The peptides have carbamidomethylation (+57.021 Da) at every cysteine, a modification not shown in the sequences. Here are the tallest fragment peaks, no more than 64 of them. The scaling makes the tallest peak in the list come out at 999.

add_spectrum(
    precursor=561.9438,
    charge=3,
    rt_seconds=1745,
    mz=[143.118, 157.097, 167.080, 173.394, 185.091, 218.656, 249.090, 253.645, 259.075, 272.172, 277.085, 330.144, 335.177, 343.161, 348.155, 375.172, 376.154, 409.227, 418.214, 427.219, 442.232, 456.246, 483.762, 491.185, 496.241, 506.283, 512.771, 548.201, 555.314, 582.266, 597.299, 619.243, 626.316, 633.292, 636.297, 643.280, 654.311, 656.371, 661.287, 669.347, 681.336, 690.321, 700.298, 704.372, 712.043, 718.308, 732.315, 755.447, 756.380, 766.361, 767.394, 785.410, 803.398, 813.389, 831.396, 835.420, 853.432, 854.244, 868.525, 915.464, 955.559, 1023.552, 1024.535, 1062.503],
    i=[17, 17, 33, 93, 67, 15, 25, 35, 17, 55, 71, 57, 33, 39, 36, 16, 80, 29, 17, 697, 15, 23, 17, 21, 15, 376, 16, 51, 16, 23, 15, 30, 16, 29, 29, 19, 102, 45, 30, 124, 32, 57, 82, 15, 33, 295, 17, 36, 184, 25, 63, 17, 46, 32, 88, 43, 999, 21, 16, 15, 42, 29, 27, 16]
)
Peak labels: 157.097 (int. PS-CO), 167.080 (int. PS-H2O), 185.091 (int. PS), 249.090 (a2), 253.645 (y4++), 259.075 (b2-H2O), 272.172 (y2), 277.085 (b2), 335.177 (y5++), 343.161 (int. DGLG), 348.155 (a3), 376.154 (b3), 409.227 (y3), 418.214 (y7-H2O++), 427.219 (y7++), 483.762 (y8++), 491.185 (b4), 506.283 (y4), 548.201 (b5), 582.266 (int. PSYPH), 633.292 (a6), 643.280 (b6-H2O), 654.311 (b7-CH4SO), 661.287 (b6), 669.347 (y5), 700.298 (b7-H2O), 704.372 (y13++), 718.308 (b7), 756.380 (y6), 767.394 (b8-CH4SO), 803.398 (a8), 831.396 (b8), 835.420 (y7-H2O), 853.432 (y7)
Interpretation: M[Oxidation]EVDGLGIPSYPHPR (firm, 99%)
Formula: C74H114N20O23S; Monoisotopic mass: 1682.8086 Da; Error: +0.6 ppm; Matched intensity: 82%; Backbone bonds with an ion: 12 of 14; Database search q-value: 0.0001; Species: Ferrimicrobium acidiphilum; Measured neutral mass: 1682.810 Da; Stretches of unproven order: M1-E2, P14-R15

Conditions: Biological source: Ferrimicrobium acidiphilum DSM 19497. Digestion enzyme: trypsin. The fragmentation method was HCD, and the measurements were made on Orbitrap Fusion.